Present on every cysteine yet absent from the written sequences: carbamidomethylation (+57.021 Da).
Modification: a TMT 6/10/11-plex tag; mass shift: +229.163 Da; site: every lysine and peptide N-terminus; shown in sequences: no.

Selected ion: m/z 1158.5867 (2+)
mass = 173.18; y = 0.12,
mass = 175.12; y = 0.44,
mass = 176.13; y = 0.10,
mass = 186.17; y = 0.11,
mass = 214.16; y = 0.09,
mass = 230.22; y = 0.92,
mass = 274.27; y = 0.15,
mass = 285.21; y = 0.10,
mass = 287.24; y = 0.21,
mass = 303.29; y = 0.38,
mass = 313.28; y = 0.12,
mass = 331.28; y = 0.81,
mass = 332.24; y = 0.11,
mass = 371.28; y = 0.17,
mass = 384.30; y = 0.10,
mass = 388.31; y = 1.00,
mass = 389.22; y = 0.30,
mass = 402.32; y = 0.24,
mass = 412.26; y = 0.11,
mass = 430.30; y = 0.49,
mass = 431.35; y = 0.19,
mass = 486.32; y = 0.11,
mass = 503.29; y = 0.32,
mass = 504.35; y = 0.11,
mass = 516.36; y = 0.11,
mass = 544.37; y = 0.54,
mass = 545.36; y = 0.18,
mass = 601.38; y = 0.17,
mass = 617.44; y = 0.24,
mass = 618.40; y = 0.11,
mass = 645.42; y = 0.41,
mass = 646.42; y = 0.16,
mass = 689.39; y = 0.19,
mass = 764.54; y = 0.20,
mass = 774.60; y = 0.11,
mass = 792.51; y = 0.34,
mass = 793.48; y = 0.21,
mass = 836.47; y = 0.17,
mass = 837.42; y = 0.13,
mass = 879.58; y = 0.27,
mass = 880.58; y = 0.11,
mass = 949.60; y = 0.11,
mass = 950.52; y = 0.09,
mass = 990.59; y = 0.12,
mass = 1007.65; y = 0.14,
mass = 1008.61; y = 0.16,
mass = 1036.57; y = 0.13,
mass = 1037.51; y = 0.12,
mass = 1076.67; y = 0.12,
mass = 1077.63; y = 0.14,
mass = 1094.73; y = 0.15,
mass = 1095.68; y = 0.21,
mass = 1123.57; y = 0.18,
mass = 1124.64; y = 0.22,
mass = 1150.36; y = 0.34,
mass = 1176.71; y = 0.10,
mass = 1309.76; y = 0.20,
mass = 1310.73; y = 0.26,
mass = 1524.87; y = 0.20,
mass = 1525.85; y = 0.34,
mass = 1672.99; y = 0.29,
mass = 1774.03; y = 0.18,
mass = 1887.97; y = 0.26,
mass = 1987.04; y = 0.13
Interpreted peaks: y1 (175.12), y2 (274.27), y3 (388.31), y4 (503.29), y6 (689.39), y7 (836.47), y8 (949.60), y9 (1036.57), y10 (1123.57), y12 (1309.76), y14 (1524.87), b1 (331.28), b2 (430.30), b3 (544.37), b4 (645.42), b5 (792.51), b6 (879.58), b7 (1007.65), b8 (1094.73), y3-NH3 (371.28), y4-NH3 (486.32), b2-H2O (412.26), b5-H2O (774.60), b7-NH3 (990.59), b8-H2O (1076.67), b8-NH3 (1077.63), b9-NH3 (1176.71), a1 (303.29), a2 (402.32), a3 (516.36), a4 (617.44), a5 (764.54), y3 iso1 (389.22), b2 iso1 (431.35), y4 iso1 (504.35), b3 iso1 (545.36), b4 iso1 (646.42), b5 iso1 (793.48), b6 iso1 (880.58)
Leading candidate: TVNTFSQSVSSLFGEDNVR (confident)
Chemical formula: C97[13C]4H159N26[15N]O35; Monoisotopic mass: 2315.1596 Da; Precursor mass error: -0.3 ppm; Intensity explained: 66%; Bonds covered: 17 of 18; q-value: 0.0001; Taxon: Homo sapiens; Precursor neutral mass: 2315.159 Da

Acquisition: Origin (species): Homo sapiens. Enzyme: trypsin. Peptides were fragmented with HCD and the spectra were recorded on Orbitrap Fusion. MS2 resolution: low (0.5 m/z tolerance).